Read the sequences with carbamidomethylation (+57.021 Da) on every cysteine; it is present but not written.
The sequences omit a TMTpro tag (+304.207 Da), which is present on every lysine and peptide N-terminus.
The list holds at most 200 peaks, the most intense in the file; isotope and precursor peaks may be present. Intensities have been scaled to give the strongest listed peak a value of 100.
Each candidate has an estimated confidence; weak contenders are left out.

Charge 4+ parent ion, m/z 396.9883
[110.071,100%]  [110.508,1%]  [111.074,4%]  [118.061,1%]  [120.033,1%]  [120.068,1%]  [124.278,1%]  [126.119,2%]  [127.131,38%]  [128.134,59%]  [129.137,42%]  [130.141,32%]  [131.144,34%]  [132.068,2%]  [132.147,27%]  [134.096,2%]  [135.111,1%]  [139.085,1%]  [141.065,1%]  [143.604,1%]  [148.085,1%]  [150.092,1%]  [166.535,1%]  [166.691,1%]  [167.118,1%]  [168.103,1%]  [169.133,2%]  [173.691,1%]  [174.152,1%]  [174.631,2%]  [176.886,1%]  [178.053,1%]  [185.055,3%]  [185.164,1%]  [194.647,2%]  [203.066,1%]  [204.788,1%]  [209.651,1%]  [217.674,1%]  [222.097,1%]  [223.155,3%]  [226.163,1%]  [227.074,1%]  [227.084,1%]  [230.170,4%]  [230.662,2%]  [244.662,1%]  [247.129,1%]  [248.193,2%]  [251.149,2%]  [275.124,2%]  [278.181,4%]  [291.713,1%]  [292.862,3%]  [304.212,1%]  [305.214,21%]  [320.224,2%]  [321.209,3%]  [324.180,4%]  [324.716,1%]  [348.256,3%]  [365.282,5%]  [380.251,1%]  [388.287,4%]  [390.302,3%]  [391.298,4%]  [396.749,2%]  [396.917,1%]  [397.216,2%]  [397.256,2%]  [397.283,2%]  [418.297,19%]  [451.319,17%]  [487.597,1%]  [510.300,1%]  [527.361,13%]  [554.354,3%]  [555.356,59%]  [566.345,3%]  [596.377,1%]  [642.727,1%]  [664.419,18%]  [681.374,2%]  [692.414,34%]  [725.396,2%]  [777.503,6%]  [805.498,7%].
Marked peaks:
| m/z | ion |
|---|---|
| 451.319 | y1 +K |
| 226.163 | y1++ |
| 566.345 | y2 +D |
| 681.374 | y3 +D |
| 418.297 | b1 +L |
| 555.356 | b2 +H |
| 278.181 | b2++ |
| 692.414 | b3 +H |
| 805.498 | b4 +L |
| 510.300 | b6++ +VD |
| 390.302 | a1 |
| 527.361 | a2 |
| 664.419 | a3 |
| 777.503 | a4 |
| 223.155 | int(HL-CO) |
| 247.129 | int(HH-CO) |
| 251.149 | int(HL) |
| 275.124 | int(HH) |
| 110.071 | immonium H |
| 305.214 | cleaved tag |
| 126.119 | reporter |
| 127.131 | reporter |
| 128.134 | reporter |
| 129.137 | reporter |
| 130.141 | reporter |
| 131.144 | reporter |
| 132.147 | reporter |
| 111.074 | immonium H isotope |
Candidate peptides:
1) LHHLVDDK [high, 99%]
Modified residues: only the fixed ones; Formula: C59[13C]14H119N15[15N]4O19; Monoisotopic mass: 1583.9281 Da; Precursor mass error: -2.5 ppm; Matched intensity: 87%; Bonds covered: 7 of 7

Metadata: The digest was prepared with trypsin. Spectra were acquired on Orbitrap Exploris 480. Multiply charged fragments may be listed at their singly charged m/z, since the data were charge-deconvoluted.